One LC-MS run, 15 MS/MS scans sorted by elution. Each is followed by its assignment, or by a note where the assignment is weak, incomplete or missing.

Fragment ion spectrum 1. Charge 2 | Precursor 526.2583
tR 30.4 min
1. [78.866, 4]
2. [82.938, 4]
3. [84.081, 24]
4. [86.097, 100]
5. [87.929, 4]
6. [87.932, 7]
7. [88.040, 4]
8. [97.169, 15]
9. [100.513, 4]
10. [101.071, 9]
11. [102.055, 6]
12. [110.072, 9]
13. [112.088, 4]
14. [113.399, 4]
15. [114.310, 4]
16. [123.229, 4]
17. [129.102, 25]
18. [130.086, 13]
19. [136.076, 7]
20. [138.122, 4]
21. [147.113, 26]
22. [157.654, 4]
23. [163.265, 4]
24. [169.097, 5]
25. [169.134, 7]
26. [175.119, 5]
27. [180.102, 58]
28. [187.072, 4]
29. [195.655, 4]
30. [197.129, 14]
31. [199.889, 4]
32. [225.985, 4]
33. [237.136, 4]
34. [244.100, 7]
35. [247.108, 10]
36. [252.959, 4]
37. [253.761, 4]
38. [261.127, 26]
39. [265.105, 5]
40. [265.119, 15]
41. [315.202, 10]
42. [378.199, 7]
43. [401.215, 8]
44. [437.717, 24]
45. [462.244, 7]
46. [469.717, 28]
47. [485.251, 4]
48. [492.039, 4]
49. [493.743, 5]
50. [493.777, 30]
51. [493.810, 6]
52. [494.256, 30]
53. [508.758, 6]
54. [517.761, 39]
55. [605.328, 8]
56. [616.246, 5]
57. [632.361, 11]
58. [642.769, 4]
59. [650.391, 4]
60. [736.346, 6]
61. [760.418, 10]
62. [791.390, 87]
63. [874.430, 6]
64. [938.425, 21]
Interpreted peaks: 147.113 y1 +K, 378.199 y4 +SGS, 605.328 y6 +LN, 791.390 y8 +GE, 938.425 y9 +M(+15.99), 469.717 y9^2, 261.127 b2 +IM(+15.99), 129.102 y1-H2O, 130.086 y1-NH3, 874.430 y9-CH4SO, 437.717 y9-CH4SO^2, 197.129 b2-CH4SO, 494.256 prec-CH4SO^2, 84.081 immonium K-NH3, 86.097 immonium L/I, 102.055 immonium E
Shortlist: {"IM(+15.99)GELNSGSK": "75%", "another sequence or form": "25%"}

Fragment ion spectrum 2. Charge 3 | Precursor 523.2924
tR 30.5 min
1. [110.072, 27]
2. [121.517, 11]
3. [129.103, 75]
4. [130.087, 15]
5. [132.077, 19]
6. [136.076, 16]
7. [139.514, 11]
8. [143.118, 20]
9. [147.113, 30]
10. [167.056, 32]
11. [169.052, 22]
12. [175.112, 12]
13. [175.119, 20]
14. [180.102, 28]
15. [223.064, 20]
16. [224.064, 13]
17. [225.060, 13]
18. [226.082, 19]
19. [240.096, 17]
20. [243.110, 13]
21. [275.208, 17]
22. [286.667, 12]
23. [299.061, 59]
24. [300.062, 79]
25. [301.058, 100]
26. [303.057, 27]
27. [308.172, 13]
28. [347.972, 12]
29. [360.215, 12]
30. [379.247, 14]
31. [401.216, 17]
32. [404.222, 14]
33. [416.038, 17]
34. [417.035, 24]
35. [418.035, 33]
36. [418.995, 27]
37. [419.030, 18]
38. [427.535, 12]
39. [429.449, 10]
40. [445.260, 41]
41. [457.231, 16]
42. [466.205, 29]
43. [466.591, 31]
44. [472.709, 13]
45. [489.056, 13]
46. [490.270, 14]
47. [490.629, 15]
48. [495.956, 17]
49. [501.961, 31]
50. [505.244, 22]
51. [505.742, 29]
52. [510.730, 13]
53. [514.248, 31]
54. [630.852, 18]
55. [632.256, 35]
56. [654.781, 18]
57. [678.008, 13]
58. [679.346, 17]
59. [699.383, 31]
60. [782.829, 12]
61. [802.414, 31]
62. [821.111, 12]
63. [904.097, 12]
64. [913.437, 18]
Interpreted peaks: 147.113 y1 +K, 679.346 y6, 404.222 y7^2 +K, 630.852 y11^2, 699.383 y12^2 +H, 466.591 y12^3, 490.270 y13^3 +A, 308.172 b3 +VAH, 445.260 b8^2, 129.103 y1-H2O, 130.087 y1-NH3, 143.118 a2, 501.961 prec-CH4SO^3, 110.072 immonium H
Shortlist: {"VAHKLPDKGSQIM(+15.99)K": "50%", "another sequence or form": "50%"}

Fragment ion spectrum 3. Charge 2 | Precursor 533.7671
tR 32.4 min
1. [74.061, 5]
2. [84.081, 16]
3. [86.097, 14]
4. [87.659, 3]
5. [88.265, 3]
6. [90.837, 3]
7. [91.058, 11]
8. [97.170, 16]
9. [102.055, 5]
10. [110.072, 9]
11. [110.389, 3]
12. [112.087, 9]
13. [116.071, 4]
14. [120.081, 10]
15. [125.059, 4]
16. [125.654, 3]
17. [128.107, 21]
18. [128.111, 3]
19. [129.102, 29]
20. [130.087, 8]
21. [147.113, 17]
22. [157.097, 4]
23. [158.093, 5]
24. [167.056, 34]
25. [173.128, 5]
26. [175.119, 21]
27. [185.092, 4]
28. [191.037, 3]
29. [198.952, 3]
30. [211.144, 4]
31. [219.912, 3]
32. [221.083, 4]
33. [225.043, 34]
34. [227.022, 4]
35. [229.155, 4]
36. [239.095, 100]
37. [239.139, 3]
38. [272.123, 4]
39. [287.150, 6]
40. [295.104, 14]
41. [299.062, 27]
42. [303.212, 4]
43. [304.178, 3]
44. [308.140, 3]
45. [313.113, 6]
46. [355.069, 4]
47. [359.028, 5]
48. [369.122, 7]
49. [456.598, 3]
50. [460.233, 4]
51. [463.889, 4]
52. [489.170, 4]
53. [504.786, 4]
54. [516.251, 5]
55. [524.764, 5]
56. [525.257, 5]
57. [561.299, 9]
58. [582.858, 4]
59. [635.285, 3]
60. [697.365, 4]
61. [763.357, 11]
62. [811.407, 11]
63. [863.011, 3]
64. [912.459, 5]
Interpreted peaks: 175.119 y1 +R, 561.299 y5, 763.357 y7 +SD, 460.233 y8^2 +R, 304.178 b2 +FR, 635.285 b5 +SDE, 158.093 y1-NH3, 287.150 b2-NH3, 524.764 prec-H2O^2, 525.257 prec-NH3^2, 102.055 immonium E, 112.087 immonium R-NH3, 120.081 immonium F
Shortlist: {"FRSDEVSAR": "80%", "another sequence or form": "20%"}

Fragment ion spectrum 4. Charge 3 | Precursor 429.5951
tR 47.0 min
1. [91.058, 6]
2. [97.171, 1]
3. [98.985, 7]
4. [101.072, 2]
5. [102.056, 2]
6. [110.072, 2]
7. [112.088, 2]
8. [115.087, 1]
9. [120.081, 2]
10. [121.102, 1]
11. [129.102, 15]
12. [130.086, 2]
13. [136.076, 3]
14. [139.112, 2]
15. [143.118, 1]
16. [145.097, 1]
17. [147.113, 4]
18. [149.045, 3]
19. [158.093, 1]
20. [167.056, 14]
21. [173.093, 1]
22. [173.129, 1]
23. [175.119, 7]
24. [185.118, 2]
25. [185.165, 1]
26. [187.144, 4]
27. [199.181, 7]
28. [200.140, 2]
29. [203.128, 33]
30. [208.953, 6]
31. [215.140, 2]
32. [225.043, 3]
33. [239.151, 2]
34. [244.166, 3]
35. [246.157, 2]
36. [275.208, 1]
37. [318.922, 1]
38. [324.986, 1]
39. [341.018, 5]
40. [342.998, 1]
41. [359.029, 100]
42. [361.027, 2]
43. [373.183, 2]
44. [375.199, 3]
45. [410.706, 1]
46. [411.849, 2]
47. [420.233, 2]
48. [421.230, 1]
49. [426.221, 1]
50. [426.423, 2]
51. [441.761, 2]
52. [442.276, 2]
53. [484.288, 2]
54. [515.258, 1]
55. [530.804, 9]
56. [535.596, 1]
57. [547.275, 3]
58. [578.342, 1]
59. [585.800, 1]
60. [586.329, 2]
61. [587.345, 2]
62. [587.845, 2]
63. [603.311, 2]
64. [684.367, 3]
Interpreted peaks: -
Shortlist: unassigned

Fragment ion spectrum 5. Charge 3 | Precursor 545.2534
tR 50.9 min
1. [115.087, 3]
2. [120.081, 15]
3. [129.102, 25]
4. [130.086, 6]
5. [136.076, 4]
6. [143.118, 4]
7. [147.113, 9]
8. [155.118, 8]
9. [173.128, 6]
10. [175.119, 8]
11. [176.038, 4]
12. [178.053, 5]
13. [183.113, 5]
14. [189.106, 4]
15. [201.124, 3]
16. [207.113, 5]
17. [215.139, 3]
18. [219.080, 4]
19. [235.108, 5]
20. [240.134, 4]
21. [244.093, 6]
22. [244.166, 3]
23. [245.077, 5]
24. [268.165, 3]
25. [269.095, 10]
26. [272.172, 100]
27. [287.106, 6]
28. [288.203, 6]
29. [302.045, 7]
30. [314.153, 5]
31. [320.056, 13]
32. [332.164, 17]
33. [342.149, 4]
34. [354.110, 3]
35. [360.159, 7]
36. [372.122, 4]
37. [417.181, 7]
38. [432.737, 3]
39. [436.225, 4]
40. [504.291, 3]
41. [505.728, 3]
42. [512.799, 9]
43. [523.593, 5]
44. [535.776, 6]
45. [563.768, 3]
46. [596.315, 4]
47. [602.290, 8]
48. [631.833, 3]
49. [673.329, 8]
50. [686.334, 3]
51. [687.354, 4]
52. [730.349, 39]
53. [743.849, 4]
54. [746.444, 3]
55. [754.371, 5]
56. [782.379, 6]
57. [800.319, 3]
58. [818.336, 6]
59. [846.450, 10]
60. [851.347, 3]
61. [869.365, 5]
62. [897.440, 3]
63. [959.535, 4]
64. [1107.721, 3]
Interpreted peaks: -
Shortlist: no peptide assigned

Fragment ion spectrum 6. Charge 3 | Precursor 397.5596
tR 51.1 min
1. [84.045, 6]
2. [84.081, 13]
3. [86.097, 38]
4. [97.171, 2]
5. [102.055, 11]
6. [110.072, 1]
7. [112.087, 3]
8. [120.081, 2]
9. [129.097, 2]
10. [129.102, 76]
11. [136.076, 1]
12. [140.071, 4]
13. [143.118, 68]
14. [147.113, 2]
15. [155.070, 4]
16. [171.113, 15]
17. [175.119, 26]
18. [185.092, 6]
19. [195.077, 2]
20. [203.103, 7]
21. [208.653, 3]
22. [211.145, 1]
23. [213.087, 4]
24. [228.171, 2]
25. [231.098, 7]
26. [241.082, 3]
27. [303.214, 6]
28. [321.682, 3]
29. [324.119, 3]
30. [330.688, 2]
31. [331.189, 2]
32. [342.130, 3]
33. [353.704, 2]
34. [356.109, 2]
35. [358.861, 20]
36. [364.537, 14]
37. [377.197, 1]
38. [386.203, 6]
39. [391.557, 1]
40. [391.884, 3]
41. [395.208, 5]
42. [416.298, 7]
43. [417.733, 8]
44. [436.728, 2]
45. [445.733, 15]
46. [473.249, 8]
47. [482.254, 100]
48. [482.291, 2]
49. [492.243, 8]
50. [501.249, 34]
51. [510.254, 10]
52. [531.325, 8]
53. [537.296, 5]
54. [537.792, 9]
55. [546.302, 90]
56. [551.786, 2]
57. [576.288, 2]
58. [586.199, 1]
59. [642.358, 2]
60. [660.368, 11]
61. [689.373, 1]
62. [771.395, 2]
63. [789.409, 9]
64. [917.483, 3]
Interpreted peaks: 175.119 y1 +R, 353.704 y5^2, 417.733 y6^2 +Q, 482.254 y7^2 +E, 546.302 y8^2 +K, 364.537 y8^3, 228.171 b2 +VK, 576.288 y4-NH3, 689.373 y5-NH3, 473.249 y7-H2O^2, 537.296 y8-H2O^2, 537.792 y8-NH3^2, 211.145 b2-NH3, 391.557 prec-H2O^3, 391.884 prec-NH3^3, 386.203 KEQ internal, 84.045 immonium E-H2O, 84.081 immonium K-NH3, 86.097 immonium L/I, 102.055 immonium E, 112.087 immonium R-NH3, 120.081 immonium F
Shortlist: {"VKEQIRFDR": "90%"}
Likely interfering peptide: GLETEEDIKR [z=3] - 171.113 b2, 303.214 y2, 416.298 y3, 531.325 y4, 660.368 y5, 789.409 y6

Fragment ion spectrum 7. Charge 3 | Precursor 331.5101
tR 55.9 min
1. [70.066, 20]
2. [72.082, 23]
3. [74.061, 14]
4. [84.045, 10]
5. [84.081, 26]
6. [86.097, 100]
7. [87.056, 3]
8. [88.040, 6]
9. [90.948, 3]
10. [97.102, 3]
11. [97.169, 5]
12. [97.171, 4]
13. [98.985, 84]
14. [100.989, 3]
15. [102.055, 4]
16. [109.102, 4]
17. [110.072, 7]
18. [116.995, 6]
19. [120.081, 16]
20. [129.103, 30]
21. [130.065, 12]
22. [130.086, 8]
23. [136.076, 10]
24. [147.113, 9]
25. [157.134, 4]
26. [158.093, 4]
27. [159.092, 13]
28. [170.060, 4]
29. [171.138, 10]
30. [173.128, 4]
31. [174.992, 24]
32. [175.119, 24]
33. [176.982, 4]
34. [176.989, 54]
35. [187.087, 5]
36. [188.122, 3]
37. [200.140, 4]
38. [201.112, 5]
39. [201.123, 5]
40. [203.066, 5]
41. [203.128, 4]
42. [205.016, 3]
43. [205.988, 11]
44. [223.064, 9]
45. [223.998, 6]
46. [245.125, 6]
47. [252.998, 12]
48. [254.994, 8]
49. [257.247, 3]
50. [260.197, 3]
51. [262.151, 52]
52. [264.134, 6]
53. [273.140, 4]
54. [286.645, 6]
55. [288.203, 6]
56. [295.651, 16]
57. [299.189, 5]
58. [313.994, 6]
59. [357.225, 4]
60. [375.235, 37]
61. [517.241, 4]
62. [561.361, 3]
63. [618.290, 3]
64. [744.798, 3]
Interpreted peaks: -
Shortlist: unidentified

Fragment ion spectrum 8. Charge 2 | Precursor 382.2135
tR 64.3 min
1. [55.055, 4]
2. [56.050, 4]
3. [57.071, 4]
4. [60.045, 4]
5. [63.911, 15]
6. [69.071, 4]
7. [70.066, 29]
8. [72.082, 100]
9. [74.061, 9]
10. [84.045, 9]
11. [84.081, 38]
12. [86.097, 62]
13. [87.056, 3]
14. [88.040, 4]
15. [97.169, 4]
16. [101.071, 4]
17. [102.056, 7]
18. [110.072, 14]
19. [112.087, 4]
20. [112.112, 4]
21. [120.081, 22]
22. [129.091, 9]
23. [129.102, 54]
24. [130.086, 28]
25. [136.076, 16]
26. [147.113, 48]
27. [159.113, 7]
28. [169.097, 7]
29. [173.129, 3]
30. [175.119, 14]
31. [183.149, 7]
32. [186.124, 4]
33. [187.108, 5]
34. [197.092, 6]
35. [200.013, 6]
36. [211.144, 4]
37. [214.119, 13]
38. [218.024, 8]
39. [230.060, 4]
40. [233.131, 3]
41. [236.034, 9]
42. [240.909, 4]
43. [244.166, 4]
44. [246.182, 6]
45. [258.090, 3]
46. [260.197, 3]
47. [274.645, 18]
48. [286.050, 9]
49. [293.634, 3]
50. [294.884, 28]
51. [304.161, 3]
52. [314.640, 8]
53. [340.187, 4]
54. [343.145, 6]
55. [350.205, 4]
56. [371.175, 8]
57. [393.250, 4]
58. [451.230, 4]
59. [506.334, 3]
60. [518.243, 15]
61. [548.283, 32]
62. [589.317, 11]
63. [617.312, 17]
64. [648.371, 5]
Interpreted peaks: -
Shortlist: no reliable match

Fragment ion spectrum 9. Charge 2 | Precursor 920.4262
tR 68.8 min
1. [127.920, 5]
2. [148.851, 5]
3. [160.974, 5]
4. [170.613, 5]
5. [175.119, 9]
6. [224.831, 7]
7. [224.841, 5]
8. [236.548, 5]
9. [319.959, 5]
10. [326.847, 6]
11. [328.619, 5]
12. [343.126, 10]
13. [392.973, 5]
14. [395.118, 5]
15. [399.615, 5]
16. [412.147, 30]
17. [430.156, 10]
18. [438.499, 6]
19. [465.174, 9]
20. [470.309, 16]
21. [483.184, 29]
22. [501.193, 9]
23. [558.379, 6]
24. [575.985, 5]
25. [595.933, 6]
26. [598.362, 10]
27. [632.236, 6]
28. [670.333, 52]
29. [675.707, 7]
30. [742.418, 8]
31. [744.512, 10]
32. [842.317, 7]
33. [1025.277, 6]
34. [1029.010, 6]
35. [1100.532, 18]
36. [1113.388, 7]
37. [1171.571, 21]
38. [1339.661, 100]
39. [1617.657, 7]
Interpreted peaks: -
Shortlist: none found

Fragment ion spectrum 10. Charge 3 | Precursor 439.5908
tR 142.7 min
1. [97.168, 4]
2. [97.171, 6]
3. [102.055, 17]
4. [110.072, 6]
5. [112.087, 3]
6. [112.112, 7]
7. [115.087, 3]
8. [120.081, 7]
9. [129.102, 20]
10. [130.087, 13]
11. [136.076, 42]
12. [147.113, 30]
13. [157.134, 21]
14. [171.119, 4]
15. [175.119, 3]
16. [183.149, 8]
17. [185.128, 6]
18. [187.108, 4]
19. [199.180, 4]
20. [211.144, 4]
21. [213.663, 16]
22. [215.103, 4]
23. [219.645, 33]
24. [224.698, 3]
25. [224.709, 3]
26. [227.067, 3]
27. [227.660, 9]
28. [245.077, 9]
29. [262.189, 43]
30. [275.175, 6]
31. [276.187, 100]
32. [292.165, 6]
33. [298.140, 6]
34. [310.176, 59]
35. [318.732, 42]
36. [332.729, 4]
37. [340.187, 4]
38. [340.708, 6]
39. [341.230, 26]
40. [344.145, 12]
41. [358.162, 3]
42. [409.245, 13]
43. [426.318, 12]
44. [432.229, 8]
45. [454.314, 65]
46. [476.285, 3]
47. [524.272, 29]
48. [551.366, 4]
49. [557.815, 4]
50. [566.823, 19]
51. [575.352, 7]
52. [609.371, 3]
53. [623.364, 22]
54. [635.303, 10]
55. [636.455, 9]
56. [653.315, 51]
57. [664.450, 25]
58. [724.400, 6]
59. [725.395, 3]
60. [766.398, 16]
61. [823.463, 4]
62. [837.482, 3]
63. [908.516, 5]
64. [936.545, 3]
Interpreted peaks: -
Shortlist: no confident match

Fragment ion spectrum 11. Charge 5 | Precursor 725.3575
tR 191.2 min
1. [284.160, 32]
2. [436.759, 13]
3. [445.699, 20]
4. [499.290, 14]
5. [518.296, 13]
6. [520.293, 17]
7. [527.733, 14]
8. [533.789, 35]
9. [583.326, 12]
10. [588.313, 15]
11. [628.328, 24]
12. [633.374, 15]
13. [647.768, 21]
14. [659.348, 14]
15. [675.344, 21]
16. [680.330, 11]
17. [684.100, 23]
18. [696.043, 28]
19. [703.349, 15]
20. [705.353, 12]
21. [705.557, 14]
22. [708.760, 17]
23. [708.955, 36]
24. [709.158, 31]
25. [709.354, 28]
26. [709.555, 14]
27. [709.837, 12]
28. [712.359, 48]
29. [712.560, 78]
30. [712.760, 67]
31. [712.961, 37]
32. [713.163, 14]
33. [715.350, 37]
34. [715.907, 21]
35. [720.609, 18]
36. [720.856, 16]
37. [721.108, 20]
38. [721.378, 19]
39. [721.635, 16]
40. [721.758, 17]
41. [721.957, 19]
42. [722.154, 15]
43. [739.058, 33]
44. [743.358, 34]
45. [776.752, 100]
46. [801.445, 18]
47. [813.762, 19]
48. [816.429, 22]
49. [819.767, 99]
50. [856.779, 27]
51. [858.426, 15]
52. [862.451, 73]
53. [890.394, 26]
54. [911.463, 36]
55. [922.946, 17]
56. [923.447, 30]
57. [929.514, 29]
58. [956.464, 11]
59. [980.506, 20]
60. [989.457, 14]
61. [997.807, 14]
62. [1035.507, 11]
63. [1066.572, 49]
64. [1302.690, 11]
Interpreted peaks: -
Shortlist: none found

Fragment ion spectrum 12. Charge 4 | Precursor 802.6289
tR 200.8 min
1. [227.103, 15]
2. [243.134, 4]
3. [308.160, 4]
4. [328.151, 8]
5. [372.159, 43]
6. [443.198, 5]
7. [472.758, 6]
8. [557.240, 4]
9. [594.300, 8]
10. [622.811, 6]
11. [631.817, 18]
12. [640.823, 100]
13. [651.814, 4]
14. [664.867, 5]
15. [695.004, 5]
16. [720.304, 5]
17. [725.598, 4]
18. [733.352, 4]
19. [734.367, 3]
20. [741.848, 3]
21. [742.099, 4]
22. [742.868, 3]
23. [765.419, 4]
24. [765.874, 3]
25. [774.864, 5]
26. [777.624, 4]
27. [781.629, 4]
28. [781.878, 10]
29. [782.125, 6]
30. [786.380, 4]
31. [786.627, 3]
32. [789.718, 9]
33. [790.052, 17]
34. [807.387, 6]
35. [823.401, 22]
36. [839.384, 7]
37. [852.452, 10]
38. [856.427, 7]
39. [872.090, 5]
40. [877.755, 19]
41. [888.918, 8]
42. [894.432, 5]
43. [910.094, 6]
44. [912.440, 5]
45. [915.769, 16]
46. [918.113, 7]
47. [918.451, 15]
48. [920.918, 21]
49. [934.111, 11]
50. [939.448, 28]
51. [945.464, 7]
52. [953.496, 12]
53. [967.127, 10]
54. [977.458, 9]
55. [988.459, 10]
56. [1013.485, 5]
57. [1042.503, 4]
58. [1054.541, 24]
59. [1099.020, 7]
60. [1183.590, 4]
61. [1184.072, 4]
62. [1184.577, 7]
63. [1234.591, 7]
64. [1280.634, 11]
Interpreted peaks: -
Shortlist: unknown

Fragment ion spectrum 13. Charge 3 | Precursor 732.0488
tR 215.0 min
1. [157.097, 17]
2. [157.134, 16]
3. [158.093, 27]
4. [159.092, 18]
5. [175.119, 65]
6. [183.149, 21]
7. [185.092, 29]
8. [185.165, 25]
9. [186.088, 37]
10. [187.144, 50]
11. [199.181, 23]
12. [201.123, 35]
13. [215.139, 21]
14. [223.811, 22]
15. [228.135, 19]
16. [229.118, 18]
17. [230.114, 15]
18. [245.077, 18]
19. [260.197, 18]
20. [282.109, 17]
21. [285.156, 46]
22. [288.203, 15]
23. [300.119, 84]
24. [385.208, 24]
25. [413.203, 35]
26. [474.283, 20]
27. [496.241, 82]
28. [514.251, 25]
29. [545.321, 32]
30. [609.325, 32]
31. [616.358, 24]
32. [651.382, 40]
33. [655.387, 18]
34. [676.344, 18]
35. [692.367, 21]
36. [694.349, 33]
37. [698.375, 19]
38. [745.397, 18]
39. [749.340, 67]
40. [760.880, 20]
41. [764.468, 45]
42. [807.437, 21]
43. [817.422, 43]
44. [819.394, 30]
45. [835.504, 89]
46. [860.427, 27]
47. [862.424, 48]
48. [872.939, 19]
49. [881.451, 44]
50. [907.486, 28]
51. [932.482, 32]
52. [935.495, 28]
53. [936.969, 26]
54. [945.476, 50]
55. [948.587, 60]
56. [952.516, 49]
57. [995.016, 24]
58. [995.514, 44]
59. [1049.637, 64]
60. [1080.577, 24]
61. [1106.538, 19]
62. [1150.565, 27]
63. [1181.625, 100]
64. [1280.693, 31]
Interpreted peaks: 175.119 y1 +R, 749.340 y5, 862.424 y6 +L, 215.139 b2 +TI, 1106.538 b9, 158.093 y1-NH3, 187.144 a2
Shortlist: {"TIDEQKIYDLLLAQFC(+125.05)R": "70%", "another sequence or form": "30%"}

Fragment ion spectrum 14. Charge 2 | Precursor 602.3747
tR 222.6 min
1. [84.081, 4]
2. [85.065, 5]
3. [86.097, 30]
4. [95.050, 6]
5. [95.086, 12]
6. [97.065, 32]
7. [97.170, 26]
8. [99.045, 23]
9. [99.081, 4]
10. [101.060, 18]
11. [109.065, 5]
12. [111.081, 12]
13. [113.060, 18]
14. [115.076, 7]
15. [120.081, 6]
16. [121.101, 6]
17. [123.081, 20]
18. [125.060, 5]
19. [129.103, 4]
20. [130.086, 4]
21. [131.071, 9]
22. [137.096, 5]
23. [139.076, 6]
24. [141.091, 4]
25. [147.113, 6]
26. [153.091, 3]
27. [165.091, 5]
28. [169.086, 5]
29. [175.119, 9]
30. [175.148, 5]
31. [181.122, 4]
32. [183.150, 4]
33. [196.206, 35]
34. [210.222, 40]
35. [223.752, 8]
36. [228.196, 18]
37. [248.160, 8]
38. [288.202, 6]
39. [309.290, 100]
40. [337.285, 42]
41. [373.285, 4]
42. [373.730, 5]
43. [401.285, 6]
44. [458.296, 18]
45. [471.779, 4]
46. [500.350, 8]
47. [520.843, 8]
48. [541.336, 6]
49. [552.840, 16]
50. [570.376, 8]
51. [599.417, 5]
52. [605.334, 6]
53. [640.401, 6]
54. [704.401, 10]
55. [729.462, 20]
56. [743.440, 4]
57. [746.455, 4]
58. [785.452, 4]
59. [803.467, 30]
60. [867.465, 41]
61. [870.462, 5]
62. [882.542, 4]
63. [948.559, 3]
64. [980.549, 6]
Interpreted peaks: -
Shortlist: unassigned

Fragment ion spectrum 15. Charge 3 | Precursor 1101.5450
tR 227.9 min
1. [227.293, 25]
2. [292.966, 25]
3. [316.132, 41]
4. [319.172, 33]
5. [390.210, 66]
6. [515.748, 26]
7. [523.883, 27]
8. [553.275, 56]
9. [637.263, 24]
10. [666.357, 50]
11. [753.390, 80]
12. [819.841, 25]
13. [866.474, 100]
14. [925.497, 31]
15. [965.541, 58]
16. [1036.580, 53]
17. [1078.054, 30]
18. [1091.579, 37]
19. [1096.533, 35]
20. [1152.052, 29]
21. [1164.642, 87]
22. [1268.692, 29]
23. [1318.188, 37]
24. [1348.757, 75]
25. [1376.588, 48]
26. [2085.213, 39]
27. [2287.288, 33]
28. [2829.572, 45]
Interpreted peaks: -
Shortlist: none found

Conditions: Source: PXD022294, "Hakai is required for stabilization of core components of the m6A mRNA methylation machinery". Sample source (organism): Drosophila melanogaster. The study asks how the E3 ubiquitin ligase Hakai contributes to the m6A mRNA methyltransferase complex in Drosophila S2R+ cells. Proteome analyses compared Hakai-depleted cells with lacZ dsRNA control cells using SILAC forward and reverse label swaps, and label-free proteomes were acquired for control knockdowns. Conditions of this sample: strain: S2R+; material: cells; genotype: control knockdown (lacZ dsRNA). The proteins underwent trypsin digestion. Measured on Q Exactive Plus (HCD).